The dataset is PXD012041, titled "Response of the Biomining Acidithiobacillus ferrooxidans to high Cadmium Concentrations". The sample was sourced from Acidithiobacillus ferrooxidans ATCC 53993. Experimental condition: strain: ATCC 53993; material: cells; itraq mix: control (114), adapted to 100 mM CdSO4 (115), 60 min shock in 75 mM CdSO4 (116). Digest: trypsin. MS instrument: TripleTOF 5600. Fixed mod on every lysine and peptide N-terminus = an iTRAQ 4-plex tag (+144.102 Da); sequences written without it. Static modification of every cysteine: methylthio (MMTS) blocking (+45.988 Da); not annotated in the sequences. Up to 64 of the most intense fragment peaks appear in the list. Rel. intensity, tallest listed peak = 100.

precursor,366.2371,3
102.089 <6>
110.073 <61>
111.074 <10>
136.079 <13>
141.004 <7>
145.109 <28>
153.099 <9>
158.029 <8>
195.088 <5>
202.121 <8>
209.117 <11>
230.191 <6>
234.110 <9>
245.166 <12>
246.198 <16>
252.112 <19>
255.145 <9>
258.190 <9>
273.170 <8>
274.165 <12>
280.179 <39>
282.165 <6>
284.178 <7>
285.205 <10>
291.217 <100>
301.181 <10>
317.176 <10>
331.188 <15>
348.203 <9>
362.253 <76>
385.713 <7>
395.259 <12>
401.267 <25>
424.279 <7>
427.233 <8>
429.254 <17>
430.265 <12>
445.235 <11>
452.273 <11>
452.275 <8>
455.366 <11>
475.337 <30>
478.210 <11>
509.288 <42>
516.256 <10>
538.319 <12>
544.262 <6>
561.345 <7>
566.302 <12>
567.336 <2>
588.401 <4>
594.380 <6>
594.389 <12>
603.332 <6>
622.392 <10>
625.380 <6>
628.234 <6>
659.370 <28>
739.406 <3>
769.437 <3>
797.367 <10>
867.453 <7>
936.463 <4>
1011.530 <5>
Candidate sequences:
1. IHGGLLAK, probability 0.99
Mass error: -10.3 ppm
Bond coverage: 7 of 7
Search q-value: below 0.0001
Protein: Bifunctional purine biosynthesis protein PurH (purH, B5EL42)
Residues: 72-79
Taxon: Acidithiobacillus ferrooxidans
Annotation: [(110.07, "imm H"), (111.07, "imm H+i"), (145.11, "tag ion"), (258.19, "b_1"), (291.22, "y_1"), (362.25, "y_2"), (395.26, "b_2"), (424.28, "a_3"), (452.27, "b_3"), (475.34, "y_3"), (509.29, "b_4")]